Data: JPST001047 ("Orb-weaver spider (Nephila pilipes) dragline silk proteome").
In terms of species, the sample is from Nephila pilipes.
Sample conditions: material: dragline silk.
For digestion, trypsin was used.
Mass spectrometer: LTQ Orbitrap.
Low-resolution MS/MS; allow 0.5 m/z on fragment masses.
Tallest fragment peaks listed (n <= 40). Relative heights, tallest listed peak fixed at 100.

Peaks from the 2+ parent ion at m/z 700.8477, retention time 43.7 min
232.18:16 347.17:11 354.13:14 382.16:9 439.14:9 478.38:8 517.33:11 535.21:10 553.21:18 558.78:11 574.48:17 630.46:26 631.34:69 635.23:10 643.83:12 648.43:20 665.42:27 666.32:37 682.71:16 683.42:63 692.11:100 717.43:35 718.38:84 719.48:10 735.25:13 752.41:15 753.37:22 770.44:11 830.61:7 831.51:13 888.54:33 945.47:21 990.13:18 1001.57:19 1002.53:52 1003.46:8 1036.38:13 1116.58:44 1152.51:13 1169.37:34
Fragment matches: y2 +GR at 232.18; y3 +N[Deamidated] at 347.17; y5 +GL at 517.33; y6 +G at 574.48; y7 +G at 631.34; y8 +S at 718.38; y9 +L at 831.51; y10 +G at 888.54; y11 +G at 945.47; y12 +G at 1002.53; y13 +N at 1116.58; y13(2+) at 558.78; y15(2+) +GL at 643.83; b9 at 683.42; b10 +S at 770.44; b5-17 at 382.16; b6-17 at 439.14; b8-17 at 553.21; b9-18 at 665.42; b9-17 at 666.32; b10-18 at 752.41; b10-17 at 753.37; b15-17 at 1152.51; prec-18(2+) at 692.11; y8 iso1 at 719.48; y12 iso1 at 1003.46
Proposed peptide: GGGLNGGGLSGGGLN[Deamidated]GR, 0.99
Modified residues: deamidation on N15
Elemental formula: C55H93N21O22
Monoisotopic mass: 1399.6804 Da
Precursor error: +0.3 ppm
Share of listed intensity explained: 75%
Bonds covered: 12 of 16
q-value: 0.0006
Protein: Uncharacterized protein (NPIL_72661, A0A8X6MMH5)
Observed mass: 1399.681 Da
Order taken from the database: G3-L4, G13-L14, G16-R17